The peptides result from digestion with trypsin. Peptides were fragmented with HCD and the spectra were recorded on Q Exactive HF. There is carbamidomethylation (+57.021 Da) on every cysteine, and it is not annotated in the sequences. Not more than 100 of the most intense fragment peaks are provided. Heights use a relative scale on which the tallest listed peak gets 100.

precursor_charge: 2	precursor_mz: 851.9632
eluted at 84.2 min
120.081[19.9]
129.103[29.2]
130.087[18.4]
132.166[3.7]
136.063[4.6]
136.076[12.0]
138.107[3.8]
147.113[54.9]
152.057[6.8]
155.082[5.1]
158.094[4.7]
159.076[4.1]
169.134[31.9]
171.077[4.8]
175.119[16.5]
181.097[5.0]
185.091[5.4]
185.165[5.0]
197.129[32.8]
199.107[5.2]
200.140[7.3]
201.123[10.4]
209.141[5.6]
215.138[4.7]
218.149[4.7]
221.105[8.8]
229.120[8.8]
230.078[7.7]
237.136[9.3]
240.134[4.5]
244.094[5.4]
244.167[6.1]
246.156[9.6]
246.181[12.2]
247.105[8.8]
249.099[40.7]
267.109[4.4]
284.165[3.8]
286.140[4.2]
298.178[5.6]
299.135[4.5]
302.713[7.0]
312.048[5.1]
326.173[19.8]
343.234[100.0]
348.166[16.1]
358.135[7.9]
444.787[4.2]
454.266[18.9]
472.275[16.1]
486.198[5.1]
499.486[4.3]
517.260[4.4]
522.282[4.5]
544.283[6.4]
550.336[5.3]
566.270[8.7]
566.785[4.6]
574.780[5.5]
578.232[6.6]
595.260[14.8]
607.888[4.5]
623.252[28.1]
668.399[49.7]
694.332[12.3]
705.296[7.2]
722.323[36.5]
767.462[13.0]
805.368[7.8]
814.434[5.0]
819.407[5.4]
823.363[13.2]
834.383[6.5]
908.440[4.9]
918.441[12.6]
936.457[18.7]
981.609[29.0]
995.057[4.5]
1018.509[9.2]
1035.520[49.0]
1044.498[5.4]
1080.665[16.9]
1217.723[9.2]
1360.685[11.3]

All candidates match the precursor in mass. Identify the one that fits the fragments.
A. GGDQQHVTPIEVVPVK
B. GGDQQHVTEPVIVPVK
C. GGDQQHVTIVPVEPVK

GGDQQHVTIVPVEPVK, option C.

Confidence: 0.99
Interpreted peaks:
  147.113 y1 +K
  246.181 y2 +V
  343.234 y3 +P
  472.275 y4 +E
  668.399 y6 +PV
  767.462 y7 +V
  981.609 y9 +TI
  1080.665 y10 +V
  1217.723 y11 +H
  230.078 b3 +GGD
  358.135 b4 +Q
  486.198 b5 +Q
  623.252 b6 +H
  722.323 b7 +V
  823.363 b8 +T
  936.457 b9 +I
  1035.520 b10 +V
  566.785 b11^2+ +P
  1360.685 b13 +VE
  129.103 y1-H2O
  130.087 y1-NH3
  454.266 y4-H2O
  814.434 y15-H2O^2+
  705.296 b7-NH3
  805.368 b8-H2O
  918.441 b9-H2O
  1018.509 b10-NH3
  595.260 a6
  169.134 internal VP-CO
  197.129 internal VP
  201.123 internal VT
  209.141 internal HV-CO
  215.138 internal TI
  229.120 internal VE
  237.136 internal HV
  244.094 internal DQ
  326.173 internal PVE